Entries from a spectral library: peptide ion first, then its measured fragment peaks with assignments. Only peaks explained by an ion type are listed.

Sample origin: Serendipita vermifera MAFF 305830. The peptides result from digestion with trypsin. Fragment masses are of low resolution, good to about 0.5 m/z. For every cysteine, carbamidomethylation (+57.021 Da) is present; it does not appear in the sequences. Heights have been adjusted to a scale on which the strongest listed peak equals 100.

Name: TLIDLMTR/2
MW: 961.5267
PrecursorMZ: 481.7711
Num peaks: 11
187.3 18 a2
215.1 51 b2
328.3 7 b3
473.5 12 precursor-NH3++
556.3 8 b5
635.3 44 y5
636.5 6 y5 M+1
687.3 6 b6
688.5 2 b6 M+1
748.4 100 y6
749.5 39 y6 M+1
Confidence in the match: 98%

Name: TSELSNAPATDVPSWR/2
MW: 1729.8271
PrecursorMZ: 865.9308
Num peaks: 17
545.3 100 y4
644.5 23 y5
645.4 10 y5 M+1
685.5 12 b7-H2O
703.5 24 b7
707.5 5 y13++
759.4 10 y6
783.5 6 b8-NH3
1028.4 74 y9
1087.5 6 b11
1099.5 15 y10
1100.5 8 y10 M+1
1168.4 21 b12-H2O
1186.4 31 b12
1187.4 9 b12 M+1
1213.5 9 y11
1556.7 7 b15
Confidence in the match: 98%

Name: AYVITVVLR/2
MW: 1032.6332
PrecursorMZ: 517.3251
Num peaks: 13
157.1 21 y1-H2O
175.2 12 y1
288.3 46 y2
387.3 58 y3
419.4 16 a4
447.2 36 b4
508.2 40 precursor-H2O++
587.6 100 y5
629.5 28 b6-H2O
647.4 22 b6
728.3 13 b7-H2O
746.4 26 b7
859.3 35 b8
Confidence in the match: 98%

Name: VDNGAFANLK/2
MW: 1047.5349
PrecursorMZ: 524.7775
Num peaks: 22
215.1 7 b2
374.3 10 y3
386.3 2 b4
417.9 7 y8++
439.3 5 b5-H2O
440.2 6 b5-NH3
445.3 25 y4
457.3 7 b5
516.0 100 precursor-H2O++
587.3 6 b6-NH3
592.3 51 y5
593.5 1 y5 M+1
604.3 4 b6
658.3 4 b7-NH3
663.5 14 y6
720.5 20 y7
771.5 2 b8-H2O
789.4 2 b8
834.4 42 y8
835.3 2 y8 M+1
884.4 3 b9-H2O
949.5 6 y9
Confidence in the match: 99%

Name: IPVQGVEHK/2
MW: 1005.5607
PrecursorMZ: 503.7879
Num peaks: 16
284.3 10 y2
310.3 7 b3
395.3 5 y3-H2O
413.3 3 y3
438.3 14 b4
447.4 74 y8++
494.9 100 precursor-H2O++
551.4 12 y5-H2O
569.4 8 y5
570.4 4 y5 M+1
697.4 4 y6
723.4 12 b7
796.5 20 y7
860.7 11 b8
861.6 5 b8 M+1
893.5 5 y8
Confidence in the match: 99%

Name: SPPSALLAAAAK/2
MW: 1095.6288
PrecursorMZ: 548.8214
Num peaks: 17
272.2 6 y3-NH3
360.2 9 y4
414.3 7 y5-NH3
422.3 8 b5-H2O
431.2 7 y5
440.4 9 b5
456.9 100 y10++
539.9 50 precursor-H2O++
666.6 5 b7
728.7 4 y8
737.6 5 b8
815.6 27 y9
816.5 6 y9 M+1
894.5 10 y10-H2O
912.7 97 y10
913.8 21 y10 M+1
950.5 4 b11
Confidence in the match: 99%